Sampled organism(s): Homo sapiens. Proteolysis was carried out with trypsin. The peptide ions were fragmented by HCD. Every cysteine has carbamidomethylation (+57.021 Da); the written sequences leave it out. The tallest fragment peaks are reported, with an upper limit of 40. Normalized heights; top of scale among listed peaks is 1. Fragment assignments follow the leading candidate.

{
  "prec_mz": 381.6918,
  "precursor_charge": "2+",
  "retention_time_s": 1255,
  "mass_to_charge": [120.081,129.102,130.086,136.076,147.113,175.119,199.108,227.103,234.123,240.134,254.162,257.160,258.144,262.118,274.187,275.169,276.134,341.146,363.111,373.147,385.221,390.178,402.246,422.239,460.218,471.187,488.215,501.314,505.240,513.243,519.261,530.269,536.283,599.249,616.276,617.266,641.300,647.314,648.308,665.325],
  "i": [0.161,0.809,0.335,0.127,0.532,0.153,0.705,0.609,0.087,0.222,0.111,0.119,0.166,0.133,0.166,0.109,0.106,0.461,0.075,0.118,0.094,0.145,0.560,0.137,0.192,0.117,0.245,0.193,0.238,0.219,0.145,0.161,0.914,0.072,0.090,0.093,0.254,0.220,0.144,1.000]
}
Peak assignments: y(1) = 147.11, y(2) = 275.17, y(3) = 422.24, y(4) = 536.28, y(5) = 665.33, b(2) = 227.10, b(3) = 341.15, b(4) = 488.22, b(5) = 616.28, y(1)-18 = 129.10, y(1)-17 = 130.09, y(2)-18 = 257.16, y(2)-17 = 258.14, y(4)-17 = 519.26, y(5)-18 = 647.31, b(4)-17 = 471.19, b(5)-17 = 599.25, a(2) = 199.11, a(4) = 460.22, internal NF-28 = 234.12, internal NF = 262.12, internal FQ = 276.13, internal NFQ = 390.18, immonium F = 120.08
Candidate peptides:
#1 PENFQK: very strong
Modifications: none | Molecular formula: C34H51N9O11 | Explained intensity: 72% | Bond coverage: 5 of 5 | Protein's organism: Homo sapiens | Observed mass: 761.369 Da | Order not fixed by the main ion series: none